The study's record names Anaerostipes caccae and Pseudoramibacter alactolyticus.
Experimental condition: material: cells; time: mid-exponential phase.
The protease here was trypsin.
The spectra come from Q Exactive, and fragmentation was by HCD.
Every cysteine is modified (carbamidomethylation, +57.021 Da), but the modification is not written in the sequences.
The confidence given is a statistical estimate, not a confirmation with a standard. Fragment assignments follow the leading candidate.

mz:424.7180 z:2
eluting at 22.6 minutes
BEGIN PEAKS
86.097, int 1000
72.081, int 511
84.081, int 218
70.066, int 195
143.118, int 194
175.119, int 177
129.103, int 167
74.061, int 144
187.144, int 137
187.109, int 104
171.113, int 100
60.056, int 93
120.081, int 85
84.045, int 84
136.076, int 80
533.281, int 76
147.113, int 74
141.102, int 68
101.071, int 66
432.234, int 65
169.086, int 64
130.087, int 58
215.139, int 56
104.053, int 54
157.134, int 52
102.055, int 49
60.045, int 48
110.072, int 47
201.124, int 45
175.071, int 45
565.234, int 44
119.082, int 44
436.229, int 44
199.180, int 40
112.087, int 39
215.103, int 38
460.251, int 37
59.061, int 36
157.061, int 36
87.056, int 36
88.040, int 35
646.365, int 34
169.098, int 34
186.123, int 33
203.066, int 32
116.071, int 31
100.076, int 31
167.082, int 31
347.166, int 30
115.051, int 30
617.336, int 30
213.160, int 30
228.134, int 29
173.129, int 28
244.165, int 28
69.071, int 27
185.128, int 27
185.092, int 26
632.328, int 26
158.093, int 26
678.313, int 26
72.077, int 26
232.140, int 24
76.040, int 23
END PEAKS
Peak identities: 60.045: a1, 74.061: imm. T, 86.097: imm. L/I, 88.040: imm. D, 112.087: imm. R-NH3, 158.093: y1-NH3, 175.071: a2, 175.119: y1, 203.066: b2, 432.234: y3, 533.281: y4, 646.365: y5
Putative peptide: SDLTWAR
Reliability: good, 90%
Modifications: none; Formula: C37H57N11O12; Calculated monoisotopic mass: 847.4188 Da; Error: +3.1 ppm; Intensity explained: 33%; Cleavages seen: 4 of 6; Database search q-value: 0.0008; Observed mass: 847.421 Da; Stretches of unproven order: S1-D2, W5-A6